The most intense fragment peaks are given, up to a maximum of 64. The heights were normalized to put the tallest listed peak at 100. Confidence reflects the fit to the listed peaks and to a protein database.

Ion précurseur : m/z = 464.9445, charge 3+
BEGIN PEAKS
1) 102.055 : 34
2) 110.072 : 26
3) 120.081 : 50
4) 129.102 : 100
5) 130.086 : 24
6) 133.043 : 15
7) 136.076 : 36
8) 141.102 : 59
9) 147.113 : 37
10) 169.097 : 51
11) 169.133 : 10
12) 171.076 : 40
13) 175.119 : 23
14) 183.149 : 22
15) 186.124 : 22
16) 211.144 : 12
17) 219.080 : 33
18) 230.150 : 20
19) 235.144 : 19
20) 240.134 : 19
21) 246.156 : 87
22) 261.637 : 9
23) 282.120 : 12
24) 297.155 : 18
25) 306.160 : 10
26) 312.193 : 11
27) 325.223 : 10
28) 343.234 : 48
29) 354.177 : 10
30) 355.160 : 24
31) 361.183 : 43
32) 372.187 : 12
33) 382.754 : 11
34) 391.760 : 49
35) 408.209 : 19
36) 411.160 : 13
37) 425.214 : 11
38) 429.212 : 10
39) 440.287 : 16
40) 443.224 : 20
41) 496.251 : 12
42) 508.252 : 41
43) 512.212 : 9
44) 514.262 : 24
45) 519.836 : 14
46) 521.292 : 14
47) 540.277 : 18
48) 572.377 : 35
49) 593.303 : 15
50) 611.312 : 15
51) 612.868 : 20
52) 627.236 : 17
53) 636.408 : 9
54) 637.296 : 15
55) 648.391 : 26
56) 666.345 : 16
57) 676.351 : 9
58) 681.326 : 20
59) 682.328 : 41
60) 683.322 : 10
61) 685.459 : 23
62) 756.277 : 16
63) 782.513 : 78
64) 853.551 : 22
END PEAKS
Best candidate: PAADGKAPLTKPVK - 99%
Explained intensity: 49% | Backbone bonds with an ion: 10 of 13 | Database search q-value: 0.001 | Protein: Cell cycle exit and neuronal differentiation protein 1 (Cend1, Q9JKC6) | Location: 28-41 | Protein's organism: Mus musculus | Specificity: one end was not made by the enzyme | Residues the ladder does not order: G5-K6, T10-K11, P12-V13
Assignments: y1-H2O = 129.10; y7 = 782.51; a2 = 141.10; b2 = 169.10; y7^2 = 391.76; y3 = 343.23; y1 = 147.11; y5 = 572.38; y13^2 = 648.39; b4 = 355.16; y1-NH3 = 130.09; y6 = 685.46; y8 = 853.55; y12^2 = 612.87; b3 = 240.13; b6 = 540.28; b7-H2O^2 = 297.16; int. PLTK = 440.29; b7 = 611.31; b7-H2O = 593.30; y10^2 = 519.84; int. ADGK = 372.19; int. PLT = 312.19; y7-H2O^2 = 382.75; y3-H2O = 325.22; b7^2 = 306.16; int. PLTKPV = 636.41; b6-H2O^2 = 261.64

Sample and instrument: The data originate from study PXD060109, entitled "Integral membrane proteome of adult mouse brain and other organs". The sample under study is from Mus musculus. The sample: genotype: wild type; material: forebrain; extract: integral membrane fraction (carbonate-extracted); time: adult. Digestion enzyme: trypsin.